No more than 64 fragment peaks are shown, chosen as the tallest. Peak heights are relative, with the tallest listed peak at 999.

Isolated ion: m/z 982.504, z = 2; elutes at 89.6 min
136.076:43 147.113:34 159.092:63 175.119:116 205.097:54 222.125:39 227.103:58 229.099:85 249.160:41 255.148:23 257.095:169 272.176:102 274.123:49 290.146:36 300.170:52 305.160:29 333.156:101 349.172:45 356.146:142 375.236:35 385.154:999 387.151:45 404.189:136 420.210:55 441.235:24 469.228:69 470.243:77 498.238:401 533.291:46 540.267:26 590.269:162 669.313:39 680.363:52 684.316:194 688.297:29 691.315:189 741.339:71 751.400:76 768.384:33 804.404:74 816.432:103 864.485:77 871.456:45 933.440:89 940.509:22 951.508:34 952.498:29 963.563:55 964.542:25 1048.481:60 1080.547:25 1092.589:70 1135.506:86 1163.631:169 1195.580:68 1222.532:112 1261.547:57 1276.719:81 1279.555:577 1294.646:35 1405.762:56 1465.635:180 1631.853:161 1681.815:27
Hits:
* FGQPEEIAEVIAFLASDK (secure)
Elemental formula: C90H138N20O29 | Cleavages seen: 14 of 17 | Organism: Psylliodes chrysocephalus
Fragment assignments: y1 at 147.113 | y3 at 349.172 | y4 at 420.210 | y5 at 533.291 | y6 at 680.363 | y7 at 751.400 | y8 at 864.485 | y9 at 963.563 | y10 at 1092.589 | y11 at 1163.631 | y12 at 1276.719 | y13 at 1405.762 | y15 at 1631.853 | y15^2 at 816.432 | b2 at 205.097 | b3 at 333.156 | b6 at 688.297 | y16-H2O^2 at 871.456 | a3 at 305.160 | internal PEE at 356.146 | internal PEEI at 469.228 | internal PEEIA at 540.267 | internal PEEIAE at 669.313

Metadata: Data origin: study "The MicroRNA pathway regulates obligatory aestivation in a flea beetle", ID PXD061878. The sample material stems from Psylliodes chrysocephalus. The protease used was trypsin. Fragmentation by HCD; spectra measured on Q Exactive.